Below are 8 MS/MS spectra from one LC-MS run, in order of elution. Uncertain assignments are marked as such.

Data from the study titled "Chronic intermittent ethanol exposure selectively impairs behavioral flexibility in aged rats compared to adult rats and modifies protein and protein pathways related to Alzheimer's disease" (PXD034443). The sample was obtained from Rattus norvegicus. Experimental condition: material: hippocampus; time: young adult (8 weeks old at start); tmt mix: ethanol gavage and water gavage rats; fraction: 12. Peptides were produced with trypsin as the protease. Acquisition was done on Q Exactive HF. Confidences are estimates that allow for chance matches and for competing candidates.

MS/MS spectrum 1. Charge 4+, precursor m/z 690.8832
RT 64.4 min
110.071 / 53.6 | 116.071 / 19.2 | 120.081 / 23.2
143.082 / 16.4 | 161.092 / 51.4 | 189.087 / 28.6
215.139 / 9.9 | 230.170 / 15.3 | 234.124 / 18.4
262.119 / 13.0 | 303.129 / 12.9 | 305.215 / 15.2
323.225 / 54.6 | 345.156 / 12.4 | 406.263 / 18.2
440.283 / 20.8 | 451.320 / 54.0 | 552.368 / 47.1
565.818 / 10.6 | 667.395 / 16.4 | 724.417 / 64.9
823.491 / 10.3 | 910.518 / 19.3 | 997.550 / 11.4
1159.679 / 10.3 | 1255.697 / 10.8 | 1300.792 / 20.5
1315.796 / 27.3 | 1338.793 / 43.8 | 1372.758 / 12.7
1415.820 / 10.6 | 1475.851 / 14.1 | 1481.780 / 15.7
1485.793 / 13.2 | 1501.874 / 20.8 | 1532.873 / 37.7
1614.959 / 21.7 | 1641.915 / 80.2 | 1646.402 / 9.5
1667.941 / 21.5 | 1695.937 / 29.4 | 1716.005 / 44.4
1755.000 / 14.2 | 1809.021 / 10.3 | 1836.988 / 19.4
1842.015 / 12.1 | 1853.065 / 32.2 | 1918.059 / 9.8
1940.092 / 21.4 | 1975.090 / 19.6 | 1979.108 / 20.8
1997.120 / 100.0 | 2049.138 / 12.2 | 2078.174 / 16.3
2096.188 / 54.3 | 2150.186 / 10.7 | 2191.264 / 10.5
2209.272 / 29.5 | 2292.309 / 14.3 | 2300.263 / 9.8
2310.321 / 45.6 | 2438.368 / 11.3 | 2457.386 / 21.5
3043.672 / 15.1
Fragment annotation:
451.32 → y1
552.37 → y2
667.40 → y3
724.42 → y4
823.49 → y5
910.52 → y6
997.55 → y7
406.26 → b1
110.07 → imm. H
120.08 → imm. F
305.22 → intact tag
Peptide call: [TMTpro]-TSNFTLVGSHTLSLSSVGDTK[TMTpro] picked at isotope +1
Probability correct: 90%
Calculated monoisotopic mass: 2758.4998 Da; Observed mass: 2759.504 Da (M+1 peak)

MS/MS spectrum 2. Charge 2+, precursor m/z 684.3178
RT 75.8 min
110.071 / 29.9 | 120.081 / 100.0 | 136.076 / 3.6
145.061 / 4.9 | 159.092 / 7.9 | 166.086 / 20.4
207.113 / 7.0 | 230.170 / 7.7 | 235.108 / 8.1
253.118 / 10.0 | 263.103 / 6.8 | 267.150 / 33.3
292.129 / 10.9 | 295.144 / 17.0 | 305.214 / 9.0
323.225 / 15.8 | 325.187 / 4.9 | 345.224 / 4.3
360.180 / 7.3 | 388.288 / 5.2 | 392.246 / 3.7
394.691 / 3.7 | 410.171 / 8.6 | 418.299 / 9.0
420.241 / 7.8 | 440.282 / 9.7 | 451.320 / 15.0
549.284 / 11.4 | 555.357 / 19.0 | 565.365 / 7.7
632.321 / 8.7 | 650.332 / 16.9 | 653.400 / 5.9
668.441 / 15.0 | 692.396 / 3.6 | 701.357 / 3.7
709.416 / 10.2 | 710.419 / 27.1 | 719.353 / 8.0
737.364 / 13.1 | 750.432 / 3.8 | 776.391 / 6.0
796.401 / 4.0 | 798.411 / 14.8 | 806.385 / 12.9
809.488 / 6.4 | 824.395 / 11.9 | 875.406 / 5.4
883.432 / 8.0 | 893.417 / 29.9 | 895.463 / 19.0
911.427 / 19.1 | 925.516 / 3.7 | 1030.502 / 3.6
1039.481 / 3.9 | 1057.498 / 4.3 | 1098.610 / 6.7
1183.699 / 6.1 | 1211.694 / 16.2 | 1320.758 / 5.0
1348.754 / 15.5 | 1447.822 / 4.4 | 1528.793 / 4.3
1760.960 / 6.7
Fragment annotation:
166.09 → y1
253.12 → y2
420.24 → b1
549.28 → b2
650.33 → b3
737.36 → b4
824.40 → b5
911.43 → b6
235.11 → y2-H2O
292.13 → y3-H2O
632.32 → b3-H2O
719.35 → b4-H2O
806.39 → b5-H2O
893.42 → b6-H2O
392.25 → a1
796.40 → a5
883.43 → a6
120.08 → imm. F
305.21 → intact tag
Peptide call: [TMTpro]-DETSSSFGSF
Probability correct: 99%
Calculated monoisotopic mass: 1366.6213 Da; Species: Rattus norvegicus; Observed mass: 1366.621 Da

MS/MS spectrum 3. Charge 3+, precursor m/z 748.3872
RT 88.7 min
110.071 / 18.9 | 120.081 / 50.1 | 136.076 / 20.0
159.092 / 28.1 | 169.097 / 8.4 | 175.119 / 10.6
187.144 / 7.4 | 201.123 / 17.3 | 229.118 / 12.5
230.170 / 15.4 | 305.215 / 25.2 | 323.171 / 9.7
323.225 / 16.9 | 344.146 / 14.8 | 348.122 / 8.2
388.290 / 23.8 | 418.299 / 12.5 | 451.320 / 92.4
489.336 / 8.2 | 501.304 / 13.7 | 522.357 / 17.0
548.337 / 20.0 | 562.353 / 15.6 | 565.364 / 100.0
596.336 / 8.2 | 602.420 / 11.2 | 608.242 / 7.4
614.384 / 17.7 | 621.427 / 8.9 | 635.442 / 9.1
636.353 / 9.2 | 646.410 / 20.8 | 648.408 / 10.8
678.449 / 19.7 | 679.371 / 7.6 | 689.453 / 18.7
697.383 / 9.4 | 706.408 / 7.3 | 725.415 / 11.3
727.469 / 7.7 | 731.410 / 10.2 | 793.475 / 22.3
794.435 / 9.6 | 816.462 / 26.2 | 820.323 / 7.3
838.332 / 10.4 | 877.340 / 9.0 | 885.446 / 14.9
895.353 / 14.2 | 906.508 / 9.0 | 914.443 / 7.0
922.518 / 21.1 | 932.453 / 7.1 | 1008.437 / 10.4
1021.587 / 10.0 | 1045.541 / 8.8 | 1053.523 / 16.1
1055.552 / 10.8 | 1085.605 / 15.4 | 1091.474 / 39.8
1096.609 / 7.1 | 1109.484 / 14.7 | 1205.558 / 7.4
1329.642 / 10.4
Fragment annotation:
451.32 → y1
565.36 → y2
678.45 → y3
793.48 → y4
922.52 → y5
1021.59 → y6
348.12 → b3
608.24 → b5
838.33 → b7
895.35 → b8
1008.44 → b9
1109.48 → b10
548.34 → y2-NH3
820.32 → b7-H2O
877.34 → b8-H2O
1091.47 → b10-H2O
344.15 → int. VED
305.22 → intact tag
Peptide call: MTDIM[Oxidation]TEGITIVEDINK[TMTpro]
Probability correct: 95%
Could also be: M[Oxidation]TDIMTEGITIVEDINK[TMTpro] (5%)
Calculated monoisotopic mass: 2242.1397 Da; Species: Rattus norvegicus; Observed mass: 2242.140 Da

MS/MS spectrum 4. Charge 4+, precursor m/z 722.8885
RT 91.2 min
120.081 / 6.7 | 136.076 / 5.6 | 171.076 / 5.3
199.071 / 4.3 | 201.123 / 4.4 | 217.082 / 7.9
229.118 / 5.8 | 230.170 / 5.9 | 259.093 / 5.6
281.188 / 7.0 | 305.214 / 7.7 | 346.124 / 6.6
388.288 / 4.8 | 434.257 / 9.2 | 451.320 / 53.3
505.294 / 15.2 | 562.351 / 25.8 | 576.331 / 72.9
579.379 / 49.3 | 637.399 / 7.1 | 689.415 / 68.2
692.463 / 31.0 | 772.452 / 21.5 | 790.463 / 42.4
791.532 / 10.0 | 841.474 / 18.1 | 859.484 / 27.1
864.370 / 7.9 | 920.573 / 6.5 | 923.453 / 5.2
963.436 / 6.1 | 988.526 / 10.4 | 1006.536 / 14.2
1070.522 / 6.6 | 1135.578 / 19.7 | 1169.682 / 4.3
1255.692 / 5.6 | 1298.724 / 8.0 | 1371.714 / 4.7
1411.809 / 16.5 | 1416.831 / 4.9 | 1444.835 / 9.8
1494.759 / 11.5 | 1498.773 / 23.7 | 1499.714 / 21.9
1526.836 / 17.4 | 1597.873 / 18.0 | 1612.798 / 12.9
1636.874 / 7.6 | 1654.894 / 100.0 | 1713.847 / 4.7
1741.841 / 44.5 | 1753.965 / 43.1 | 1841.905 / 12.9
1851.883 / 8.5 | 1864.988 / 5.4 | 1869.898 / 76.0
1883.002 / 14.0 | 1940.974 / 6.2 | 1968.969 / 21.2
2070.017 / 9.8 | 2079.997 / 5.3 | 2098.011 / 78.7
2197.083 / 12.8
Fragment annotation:
451.32 → y1
579.38 → y2
692.46 → y3
791.53 → y4
920.57 → y5
1298.72 → y8
1411.81 → y9
1526.84 → y10
1597.87 → y11
1654.89 → y12
1753.97 → y13
1883.00 → y14
434.26 → b1
505.29 → b2
576.33 → b3
689.42 → b4
790.46 → b5
1006.54 → b7
1135.58 → b8
1741.84 → b14
1869.90 → b15
1968.97 → b16
2098.01 → b17
2197.08 → b18
562.35 → y2-NH3
1636.87 → y12-H2O
1864.99 → y14-H2O
772.45 → b5-H2O
859.48 → b6-H2O
988.53 → b7-H2O
1851.88 → b15-H2O
2080.00 → b17-H2O
1713.85 → a14
1841.91 → a15
1940.97 → a16
2070.02 → a17
199.07 → int. SE-H2O
201.12 → int. EV-CO
217.08 → int. SE
229.12 → int. EV
259.09 → int. EE
346.12 → int. SEE
305.21 → intact tag
Peptide call: [TMTpro]-EAALTSEEVGADLEQVEVLQK[TMTpro], carrying a sodium ion in place of a proton (+21.982 Da) at an undetermined site
Probability correct: 90%
Observed mass: 2887.525 Da

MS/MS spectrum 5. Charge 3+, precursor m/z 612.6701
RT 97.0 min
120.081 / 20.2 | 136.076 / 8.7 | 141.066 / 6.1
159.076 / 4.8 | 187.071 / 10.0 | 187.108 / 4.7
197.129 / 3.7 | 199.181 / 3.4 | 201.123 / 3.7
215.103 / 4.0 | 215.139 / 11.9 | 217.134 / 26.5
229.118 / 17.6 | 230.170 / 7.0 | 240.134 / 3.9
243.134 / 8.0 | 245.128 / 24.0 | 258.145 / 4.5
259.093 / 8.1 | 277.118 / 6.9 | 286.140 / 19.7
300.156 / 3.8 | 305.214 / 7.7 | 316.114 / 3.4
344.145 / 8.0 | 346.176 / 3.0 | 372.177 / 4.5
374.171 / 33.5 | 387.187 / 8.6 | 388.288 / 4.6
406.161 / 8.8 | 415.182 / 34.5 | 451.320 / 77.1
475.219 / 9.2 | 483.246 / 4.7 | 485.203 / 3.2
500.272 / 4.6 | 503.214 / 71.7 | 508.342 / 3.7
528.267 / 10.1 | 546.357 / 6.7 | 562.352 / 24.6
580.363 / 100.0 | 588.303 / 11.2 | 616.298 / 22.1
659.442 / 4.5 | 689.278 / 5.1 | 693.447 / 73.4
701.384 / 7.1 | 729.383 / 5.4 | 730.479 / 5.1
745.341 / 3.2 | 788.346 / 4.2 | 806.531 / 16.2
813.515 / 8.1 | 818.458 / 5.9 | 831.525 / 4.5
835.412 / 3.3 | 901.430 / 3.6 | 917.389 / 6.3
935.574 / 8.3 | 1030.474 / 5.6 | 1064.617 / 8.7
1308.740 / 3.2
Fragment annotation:
451.32 → y1
580.36 → y2
693.45 → y3
806.53 → y4
935.57 → y5
1064.62 → y6
1308.74 → y8
187.07 → b2
286.14 → b3
415.18 → b4
528.27 → b5
901.43 → b8
1030.47 → b9
562.35 → y2-H2O
159.08 → a2
258.15 → a3
387.19 → a4
500.27 → a5
187.11 → int. DV-CO
201.12 → int. VE-CO
215.10 → int. DV
215.14 → int. EI-CO
217.13 → int. PF-CO
229.12 → int. VE
243.13 → int. EI
245.13 → int. PF
259.09 → int. EE
277.12 → int. FE
344.15 → int. DVE
372.18 → int. EEI
374.17 → int. PFE
406.16 → int. FEE
503.21 → int. PFEE
616.30 → int. PFEEI
729.38 → int. PFEEIL
120.08 → imm. F
305.21 → intact tag
Peptide call: ADVEIPFEEILEK[TMTpro]
Probability correct: 99%
Calculated monoisotopic mass: 1834.9889 Da; Species: Rattus norvegicus; Observed mass: 1834.988 Da

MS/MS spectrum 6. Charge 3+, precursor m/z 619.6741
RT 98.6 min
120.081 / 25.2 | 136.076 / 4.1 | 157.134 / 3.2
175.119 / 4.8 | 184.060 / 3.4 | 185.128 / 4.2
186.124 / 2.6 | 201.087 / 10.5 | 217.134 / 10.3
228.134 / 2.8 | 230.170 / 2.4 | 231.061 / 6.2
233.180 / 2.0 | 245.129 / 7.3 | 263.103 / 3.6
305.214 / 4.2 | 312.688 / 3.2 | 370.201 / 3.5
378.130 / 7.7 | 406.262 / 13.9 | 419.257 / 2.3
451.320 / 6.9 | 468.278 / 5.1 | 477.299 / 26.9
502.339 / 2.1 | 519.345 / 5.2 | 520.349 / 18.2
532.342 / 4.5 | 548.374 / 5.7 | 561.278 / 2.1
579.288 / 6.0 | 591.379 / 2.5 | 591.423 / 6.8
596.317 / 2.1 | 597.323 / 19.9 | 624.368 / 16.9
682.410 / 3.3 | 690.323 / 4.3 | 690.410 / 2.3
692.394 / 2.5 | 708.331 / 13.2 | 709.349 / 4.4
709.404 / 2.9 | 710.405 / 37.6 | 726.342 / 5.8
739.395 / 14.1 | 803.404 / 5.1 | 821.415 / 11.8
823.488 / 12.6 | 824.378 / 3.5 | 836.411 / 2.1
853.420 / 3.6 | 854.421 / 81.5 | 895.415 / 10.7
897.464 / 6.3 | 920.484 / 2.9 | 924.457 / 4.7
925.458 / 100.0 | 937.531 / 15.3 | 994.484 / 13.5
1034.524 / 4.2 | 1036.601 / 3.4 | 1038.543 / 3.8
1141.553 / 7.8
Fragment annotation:
175.12 → y1
579.29 → y5
708.33 → y6
821.42 → y7
920.48 → y8
1034.52 → y9
468.28 → b1
597.32 → b2
710.41 → b3
823.49 → b4
937.53 → b5
1036.60 → b6
561.28 → y5-H2O
690.32 → y6-H2O
803.40 → y7-H2O
692.39 → b3-H2O
682.41 → a3
120.08 → imm. F
136.08 → imm. Y
305.21 → intact tag
Peptide call: [TMTpro]-YELLNVLEFT[Dehydrated]SSR
Probability correct: 45%
Could also be: [TMTpro]-YELLNVLEFTS[Dehydrated]SR (30%); [TMTpro]-YELLNVLEFTSS[Dehydrated]R (10%)
Species: Rattus norvegicus; Observed mass: 1856.000 Da

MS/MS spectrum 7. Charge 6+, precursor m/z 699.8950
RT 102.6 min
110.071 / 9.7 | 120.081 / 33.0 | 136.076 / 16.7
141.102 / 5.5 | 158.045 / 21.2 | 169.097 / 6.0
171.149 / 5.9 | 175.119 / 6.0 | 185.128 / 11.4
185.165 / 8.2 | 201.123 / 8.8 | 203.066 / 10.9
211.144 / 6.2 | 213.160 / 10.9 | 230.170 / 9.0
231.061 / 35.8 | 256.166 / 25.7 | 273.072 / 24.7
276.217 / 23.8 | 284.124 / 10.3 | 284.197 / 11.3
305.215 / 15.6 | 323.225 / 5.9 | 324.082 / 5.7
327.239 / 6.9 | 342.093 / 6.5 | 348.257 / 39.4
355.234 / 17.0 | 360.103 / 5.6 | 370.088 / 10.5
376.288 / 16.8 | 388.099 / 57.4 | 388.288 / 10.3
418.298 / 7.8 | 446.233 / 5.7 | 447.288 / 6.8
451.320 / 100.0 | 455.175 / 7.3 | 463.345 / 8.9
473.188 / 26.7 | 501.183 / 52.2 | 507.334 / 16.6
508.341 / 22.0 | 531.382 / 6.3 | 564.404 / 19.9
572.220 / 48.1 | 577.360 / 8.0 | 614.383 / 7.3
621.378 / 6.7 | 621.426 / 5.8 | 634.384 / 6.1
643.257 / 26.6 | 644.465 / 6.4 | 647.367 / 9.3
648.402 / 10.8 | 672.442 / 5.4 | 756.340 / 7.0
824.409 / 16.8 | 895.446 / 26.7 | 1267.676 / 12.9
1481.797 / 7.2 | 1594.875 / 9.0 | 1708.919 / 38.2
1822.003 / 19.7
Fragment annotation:
451.32 → y1
564.40 → y2
418.30 → b1
531.38 → b2
644.47 → b3
1481.80 → b12
1594.88 → b13
1708.92 → b14
1822.00 → b15
284.12 → int. PAD
342.09 → int. DEN[Deamidated]-H2O
360.10 → int. DEN[Deamidated]
110.07 → imm. H
305.22 → intact tag
Peptide call: [TMTpro]-LLLADEN[Deamidated]GHVGGINLLTAGAM[Oxidation]AGVPAASLVTPADVIK[TMTpro]
Probability correct: 60%
Could also be: [TMTpro]-LLLADEN[Deamidated]GHVGGINLLTAGAMAGVP[Oxidation]AASLVTPADVIK[TMTpro] (5%); [TMTpro]-LLLADEN[Deamidated]GHVGGINLLTAGAMAGVPAASLVTP[Oxidation]ADVIK[TMTpro] (5%)
Observed mass: 4193.326 Da

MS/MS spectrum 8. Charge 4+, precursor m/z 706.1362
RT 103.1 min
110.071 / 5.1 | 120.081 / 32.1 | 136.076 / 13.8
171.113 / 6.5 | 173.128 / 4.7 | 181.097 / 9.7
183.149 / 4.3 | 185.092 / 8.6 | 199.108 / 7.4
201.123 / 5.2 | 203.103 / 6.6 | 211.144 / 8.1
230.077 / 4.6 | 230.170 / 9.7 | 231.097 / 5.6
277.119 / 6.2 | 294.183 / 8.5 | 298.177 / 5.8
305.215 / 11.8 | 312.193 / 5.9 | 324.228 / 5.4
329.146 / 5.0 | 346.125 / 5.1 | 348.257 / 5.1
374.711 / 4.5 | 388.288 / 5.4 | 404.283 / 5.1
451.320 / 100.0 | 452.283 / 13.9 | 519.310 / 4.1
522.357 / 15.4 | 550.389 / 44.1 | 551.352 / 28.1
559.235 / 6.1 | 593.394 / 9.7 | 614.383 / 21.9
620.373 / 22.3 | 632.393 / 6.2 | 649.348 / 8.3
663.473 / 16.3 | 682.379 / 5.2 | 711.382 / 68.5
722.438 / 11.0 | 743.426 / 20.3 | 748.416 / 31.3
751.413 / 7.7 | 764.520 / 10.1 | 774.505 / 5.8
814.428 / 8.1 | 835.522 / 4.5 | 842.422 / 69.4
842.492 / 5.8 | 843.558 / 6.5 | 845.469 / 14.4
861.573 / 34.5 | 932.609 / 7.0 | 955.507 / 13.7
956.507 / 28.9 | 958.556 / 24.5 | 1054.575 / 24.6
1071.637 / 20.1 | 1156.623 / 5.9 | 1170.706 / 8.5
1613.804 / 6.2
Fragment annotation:
451.32 → y1
550.39 → y2
663.47 → y3
764.52 → y4
861.57 → y5
932.61 → y6
452.28 → b1
551.35 → b2
711.38 → b3
842.42 → b4
955.51 → b5
1054.58 → b6
843.56 → y5-H2O
814.43 → a4
171.11 → int. PT-CO
173.13 → int. VT-CO
181.10 → int. PT-H2O
199.11 → int. PT
201.12 → int. VT
203.10 → int. TE-CO
230.08 → int. DN
231.10 → int. TE
277.12 → int. FE
294.18 → int. PTL-H2O
312.19 → int. PTL
329.15 → int. DNV
346.13 → int. TED
120.08 → imm. F
305.22 → intact tag
956.51 → b5 M+1
Peptide call: [TMTpro]-FVC[Carbamidomethyl]MLVTEDNVFEAPTLVK[TMTpro] picked at isotope +1
Probability correct: 99%
Calculated monoisotopic mass: 2819.5099 Da; Species: Rattus norvegicus; Observed mass: 2820.516 Da (M+1 peak)